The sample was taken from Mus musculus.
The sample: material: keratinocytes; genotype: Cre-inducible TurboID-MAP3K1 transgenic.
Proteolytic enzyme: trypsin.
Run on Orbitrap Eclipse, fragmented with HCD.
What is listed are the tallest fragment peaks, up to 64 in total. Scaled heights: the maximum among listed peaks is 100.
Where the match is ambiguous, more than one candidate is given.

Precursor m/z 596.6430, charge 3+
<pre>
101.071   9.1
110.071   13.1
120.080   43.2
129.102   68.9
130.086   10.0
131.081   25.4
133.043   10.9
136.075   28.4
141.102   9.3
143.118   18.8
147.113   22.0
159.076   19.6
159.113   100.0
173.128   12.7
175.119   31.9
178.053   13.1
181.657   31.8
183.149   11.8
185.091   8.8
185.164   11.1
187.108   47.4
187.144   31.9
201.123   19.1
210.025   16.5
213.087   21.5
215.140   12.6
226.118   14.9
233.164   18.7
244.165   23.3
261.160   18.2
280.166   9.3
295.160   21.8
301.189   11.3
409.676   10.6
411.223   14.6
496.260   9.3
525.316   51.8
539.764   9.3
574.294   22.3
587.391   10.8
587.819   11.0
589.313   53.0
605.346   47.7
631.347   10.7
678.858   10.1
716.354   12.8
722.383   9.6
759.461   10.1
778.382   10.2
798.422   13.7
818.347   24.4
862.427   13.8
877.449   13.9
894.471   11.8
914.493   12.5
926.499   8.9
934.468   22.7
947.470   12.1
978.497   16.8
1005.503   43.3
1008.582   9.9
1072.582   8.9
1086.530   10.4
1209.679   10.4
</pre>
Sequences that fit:
1. SASVNKEPIC(cam)LPGIM(ox)R	0.90
Modifications: carbamidomethylation on C10 and oxidation on M15
Error: +0.1 ppm
Share of listed intensity explained: 21%
Bonds covered: 7 of 15
Source protein: LIM domain only 7 (Lmo7, A0AAQ4VMW3)
Species: Mus musculus
Neutral mass: 1786.907 Da
Residues whose order the peaks leave open: S1-A2, S3-V4, N5-E7, P8-I9, P12-M15
Peaks accounted for: 131.08 [a2], 133.04 [C(cam) immonium], 159.08 [b2], 175.12 [y1], 295.16 [y5²⁺], 525.32 [y5-CH4SO], 589.31 [y5], 716.35 [b7], 722.38 [y12²⁺], 862.43 [y7], 926.50 [b9], 1072.58 [y9], 1086.53 [b10]